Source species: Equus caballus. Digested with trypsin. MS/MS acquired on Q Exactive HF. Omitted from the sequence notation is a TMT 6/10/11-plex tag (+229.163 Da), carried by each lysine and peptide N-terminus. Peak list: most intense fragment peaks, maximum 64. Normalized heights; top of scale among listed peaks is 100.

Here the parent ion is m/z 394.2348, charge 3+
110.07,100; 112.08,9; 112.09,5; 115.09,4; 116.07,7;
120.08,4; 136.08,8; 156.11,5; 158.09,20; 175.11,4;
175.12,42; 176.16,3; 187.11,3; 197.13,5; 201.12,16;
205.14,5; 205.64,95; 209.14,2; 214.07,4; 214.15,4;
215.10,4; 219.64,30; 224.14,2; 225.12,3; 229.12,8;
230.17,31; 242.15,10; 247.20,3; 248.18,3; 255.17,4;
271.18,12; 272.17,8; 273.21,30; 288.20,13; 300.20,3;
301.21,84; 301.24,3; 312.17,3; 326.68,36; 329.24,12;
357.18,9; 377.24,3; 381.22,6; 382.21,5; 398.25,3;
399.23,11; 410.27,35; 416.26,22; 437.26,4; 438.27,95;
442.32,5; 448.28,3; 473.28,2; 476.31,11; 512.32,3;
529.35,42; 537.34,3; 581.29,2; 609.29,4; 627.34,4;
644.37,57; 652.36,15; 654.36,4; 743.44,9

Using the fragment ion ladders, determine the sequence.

From precursor m/z 394.2348 and charge 3+, the neutral mass comes to 1179.683 Da.

Series: y; read from: C-terminus; start: water plus a proton (19.018):
y1 175.12: +156.10 = R
y2 288.20: +113.08 = L/I
y3 416.26: +128.06 = Q
y4 529.35: +113.09 = L/I
y5 644.37: +115.02 = D
y6 743.44: +99.07 = V
The gap from the last y ion to the whole peptide (MH+) is 437.25, which corresponds to maybe A + H, after taking off the terminal +229.16; order not shown

We read the b series from the N-terminus, starting from a proton (1.007):
b1 301.21: +300.20 = A with the terminal +229.16
b2 438.27: +137.06 = H
b3 537.34: +99.07 = V
b4 652.36: +115.02 = D

The matching sequence is AHVDIQLR, which has a calculated mass of 1179.693 Da. The ladders do not distinguish L from I.

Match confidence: 99%
Assigned peaks:
110.07,immonium H
438.27,b2
301.21,b1
644.37,y5
175.12,y1
529.35,y4
326.68,b4^2
410.27,a2
230.17,whole tag
219.64,b2^2
273.21,a1
416.26,y3
158.09,y1-NH3
201.12,DI-CO internal
652.36,b4
288.20,y2
271.18,y2-NH3
399.23,y3-NH3
242.15,IQ internal
357.18,DIQ internal
743.44,y6
229.12,DI internal
112.09,immonium R-NH3
214.15,IQ-CO internal
627.34,y5-NH3
215.10,VD internal
537.34,b3
398.25,y3-H2O
187.11,VD-CO internal
512.32,y4-NH3